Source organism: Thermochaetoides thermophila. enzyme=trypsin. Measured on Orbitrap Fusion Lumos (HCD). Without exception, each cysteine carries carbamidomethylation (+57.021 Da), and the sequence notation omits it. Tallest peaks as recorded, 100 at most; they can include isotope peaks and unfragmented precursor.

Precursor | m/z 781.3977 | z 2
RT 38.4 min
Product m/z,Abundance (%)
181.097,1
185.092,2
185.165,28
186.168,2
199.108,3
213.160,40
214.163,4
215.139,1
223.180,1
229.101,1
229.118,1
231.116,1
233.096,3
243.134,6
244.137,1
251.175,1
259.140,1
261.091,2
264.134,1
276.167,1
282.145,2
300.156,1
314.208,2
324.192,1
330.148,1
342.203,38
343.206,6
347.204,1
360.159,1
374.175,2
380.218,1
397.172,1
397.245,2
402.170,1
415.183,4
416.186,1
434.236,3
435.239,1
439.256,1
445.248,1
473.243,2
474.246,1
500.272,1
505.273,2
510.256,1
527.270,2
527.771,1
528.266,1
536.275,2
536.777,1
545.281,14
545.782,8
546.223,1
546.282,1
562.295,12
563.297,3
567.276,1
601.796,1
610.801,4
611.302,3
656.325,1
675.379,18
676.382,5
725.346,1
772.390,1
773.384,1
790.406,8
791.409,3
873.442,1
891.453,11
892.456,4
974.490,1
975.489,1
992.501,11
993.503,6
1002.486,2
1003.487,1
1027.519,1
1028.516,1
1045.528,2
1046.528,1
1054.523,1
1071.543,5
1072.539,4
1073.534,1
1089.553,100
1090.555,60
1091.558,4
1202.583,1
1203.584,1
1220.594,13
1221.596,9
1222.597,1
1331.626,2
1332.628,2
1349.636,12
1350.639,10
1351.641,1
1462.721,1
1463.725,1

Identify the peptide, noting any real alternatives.
VLEMPTTDLGASATR (0.99)

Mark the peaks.
181.097 = int PT-H2O; 185.165 = a2; 186.168 = a2 13C; 199.108 = int PT; 213.160 = b2; 214.163 = b2 13C; 215.139 = int LE-CO; 229.101 = int MP; 229.118 = int DL; 233.096 = int EM-CO; 243.134 = int LE; 244.137 = int LE 13C; 259.140 = y2-NH3; 261.091 = int EM; 276.167 = y2; 282.145 = int PTT-H2O; 300.156 = int PTT; 314.208 = a3; 324.192 = b3-H2O; 330.148 = int MPT; 342.203 = b3; 343.206 = b3 13C; 347.204 = y3; 374.175 = int LEM; 415.183 = int PTTD; 416.186 = int PTTD 13C; 434.236 = y4; 435.239 = y4 13C; 445.248 = a4; 473.243 = b4; 474.246 = b4 13C; 505.273 = y5; 528.266 = int PTTDL; 536.275 = y11-H2O(2+); 536.777 = y11-H2O(2+) 13C; 545.281 = y11(2+); 545.782 = y11(2+) 13C; 546.282 = y11(2+) 13C2; 562.295 = y6; 563.297 = y6 13C; 601.796 = y12-H2O(2+); 610.801 = y12(2+); 611.302 = y12(2+) 13C; 675.379 = y7; 676.382 = y7 13C; 772.390 = b7; 773.384 = y8-NH3; 790.406 = y8; 791.409 = y8 13C; 873.442 = y9-H2O; 891.453 = y9; 892.456 = y9 13C; 974.490 = y10-H2O; 975.489 = y10-H2O 13C; 992.501 = y10; 993.503 = y10 13C; 1071.543 = y11-H2O; 1072.539 = y11-H2O 13C; 1073.534 = y11-H2O 13C2; 1089.553 = y11; 1090.555 = y11 13C; 1091.558 = y11 13C2; 1202.583 = y12-H2O; 1203.584 = y12-H2O 13C; 1220.594 = y12; 1221.596 = y12 13C; 1222.597 = y12 13C2; 1331.626 = y13-H2O; 1332.628 = y13-H2O 13C; 1349.636 = y13; 1350.639 = y13 13C; 1351.641 = y13 13C2; 1462.721 = y14; 1463.725 = y14 13C

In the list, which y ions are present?
y2, y3, y4, y5, y6, y7, y8, y9, y10, y11, y12, y13 and y14.